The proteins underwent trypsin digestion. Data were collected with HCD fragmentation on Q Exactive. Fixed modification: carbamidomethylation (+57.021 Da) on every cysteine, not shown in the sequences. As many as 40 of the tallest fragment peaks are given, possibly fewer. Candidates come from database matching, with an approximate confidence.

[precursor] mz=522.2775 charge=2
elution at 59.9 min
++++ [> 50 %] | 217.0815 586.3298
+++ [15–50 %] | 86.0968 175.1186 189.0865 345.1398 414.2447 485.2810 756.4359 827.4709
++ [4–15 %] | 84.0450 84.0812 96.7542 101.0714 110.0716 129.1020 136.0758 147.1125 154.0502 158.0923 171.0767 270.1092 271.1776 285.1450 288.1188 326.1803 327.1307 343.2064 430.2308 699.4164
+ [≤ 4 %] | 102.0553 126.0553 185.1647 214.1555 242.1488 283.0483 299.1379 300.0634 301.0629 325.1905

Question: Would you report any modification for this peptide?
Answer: Nope.

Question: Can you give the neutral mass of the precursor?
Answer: Result 1042.540 Da; calc: (m/z − 1.00728) × 2.

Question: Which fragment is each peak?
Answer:
- 175.12: y1 +R
- 343.21: y3 +PA
- 414.24: y4 +A
- 485.28: y5 +A
- 586.33: y6 +T
- 699.42: y7 +I
- 756.44: y8 +G
- 827.47: y9 +A
- 217.08: b2 +SE
- 288.12: b3 +A
- 345.14: b4 +G
- 158.09: y1-NH3
- 326.18: y3-NH3
- 270.11: b3-H2O
- 327.13: b4-H2O
- 189.09: a2
- 242.15: int AGI
- 84.05: immonium E-H2O
- 86.10: immonium L/I
- 102.06: immonium E

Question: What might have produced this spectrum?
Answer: SEAGITAAPAR, very strong, 99%

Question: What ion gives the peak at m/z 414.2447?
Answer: Ion y4 is the peak at m/z 414.2447: the last 4 residues (APAR), charge 1+.

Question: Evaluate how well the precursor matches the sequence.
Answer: theoretical_mz=522.2776; error=-0.3 ppm.

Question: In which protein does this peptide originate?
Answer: AP complex subunit sigma (TRIADDRAFT_30652, B3S7S0, Trichoplax adhaerens), residues 151 to 161.